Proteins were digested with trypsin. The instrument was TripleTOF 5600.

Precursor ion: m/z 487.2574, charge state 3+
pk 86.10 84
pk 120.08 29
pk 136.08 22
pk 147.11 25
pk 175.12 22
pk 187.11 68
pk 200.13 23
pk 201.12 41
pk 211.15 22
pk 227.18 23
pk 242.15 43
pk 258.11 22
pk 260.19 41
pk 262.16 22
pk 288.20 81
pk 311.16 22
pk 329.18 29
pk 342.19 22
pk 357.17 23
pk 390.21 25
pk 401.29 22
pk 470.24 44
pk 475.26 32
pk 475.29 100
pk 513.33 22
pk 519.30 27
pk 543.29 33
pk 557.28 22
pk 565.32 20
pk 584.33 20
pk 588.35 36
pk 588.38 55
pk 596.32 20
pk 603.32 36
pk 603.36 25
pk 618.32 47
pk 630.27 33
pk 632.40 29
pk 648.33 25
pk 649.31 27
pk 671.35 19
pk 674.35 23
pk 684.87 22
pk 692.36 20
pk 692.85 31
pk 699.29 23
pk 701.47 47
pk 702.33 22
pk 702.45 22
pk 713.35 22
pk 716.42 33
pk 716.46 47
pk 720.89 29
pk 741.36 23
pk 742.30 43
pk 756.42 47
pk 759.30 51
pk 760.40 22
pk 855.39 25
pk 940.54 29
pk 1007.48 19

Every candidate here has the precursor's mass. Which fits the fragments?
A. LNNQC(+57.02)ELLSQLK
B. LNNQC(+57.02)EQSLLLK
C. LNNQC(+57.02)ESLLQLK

(A)
Matches among the b and y ions: 8 for A, 6 for B and 6 for C.

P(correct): 99%
Fragment assignments:
imm(L/I) 86.10
y1 147.11
y2 260.19
b4 470.24
y4 475.29
y5 588.38
b5 630.27
y6 701.47
b6-NH3 742.30
b6 759.30
b7-NH3 855.39